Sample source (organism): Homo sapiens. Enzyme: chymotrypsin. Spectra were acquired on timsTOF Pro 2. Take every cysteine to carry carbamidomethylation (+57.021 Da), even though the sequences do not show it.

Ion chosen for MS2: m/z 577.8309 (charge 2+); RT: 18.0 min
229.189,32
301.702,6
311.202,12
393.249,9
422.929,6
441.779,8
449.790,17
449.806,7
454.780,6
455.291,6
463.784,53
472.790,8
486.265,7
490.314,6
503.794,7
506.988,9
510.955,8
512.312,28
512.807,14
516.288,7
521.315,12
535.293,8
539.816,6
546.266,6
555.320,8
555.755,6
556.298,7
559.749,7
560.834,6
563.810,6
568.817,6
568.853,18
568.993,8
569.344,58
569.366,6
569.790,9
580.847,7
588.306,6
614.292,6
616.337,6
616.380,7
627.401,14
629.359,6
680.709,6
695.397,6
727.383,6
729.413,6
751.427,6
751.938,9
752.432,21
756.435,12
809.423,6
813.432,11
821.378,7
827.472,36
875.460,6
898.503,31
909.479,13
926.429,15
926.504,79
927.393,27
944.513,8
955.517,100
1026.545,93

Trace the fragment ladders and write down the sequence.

Precursor: m/z 577.8309; charge: 2+; neutral mass: 1153.647 Da.

y series, C-terminal residue first, counted from water plus a proton (19.018):
y? 627.401: +608.383 = residues not identified by this step
y? 756.435: +129.034 = E
y? 827.472: +71.037 = A
y? 898.503: +71.031 = A
y? 955.517: +57.014 = G
y? 1026.545: +71.028 = A
From the final y ion to the whole peptide (MH+): 128.11 = K

b ions: N-terminus first, starting mass one proton (1.007):
b? 813.432: +812.425 = residues not identified by this step
b? 926.504: +113.072 = L/I
Difference between MH+ less water and the last b ion: 210.14 = a gap, perhaps L/I + P

Across the two ladders, b 813.432 to the complement of y 627.401: 285.17 = residues not identified by this step

Together the steps give KAGAAE{285.17}L{210.14}, with each open stretch written as its mass. Each L may be isoleucine.

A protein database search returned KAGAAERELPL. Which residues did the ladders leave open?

285.17 Da is RE, whose residues add up to 285.144.
210.14 Da is PL, whose residues add up to 210.137.
Calculated mass 1153.646 Da; observed 1153.647 Da.

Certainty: secure
Peak labels: 955.517 -> y9+, 1026.545 -> y10+, 926.504 -> b9+, 569.344 -> prec-NH3++, 827.472 -> y7+, 898.503 -> y8+, 627.401 -> y5+, 909.479 -> b9-NH3+, 756.435 -> y6+, 813.432 -> b8+, 809.423 -> y7-H2O+, 568.817 -> prec-H2O++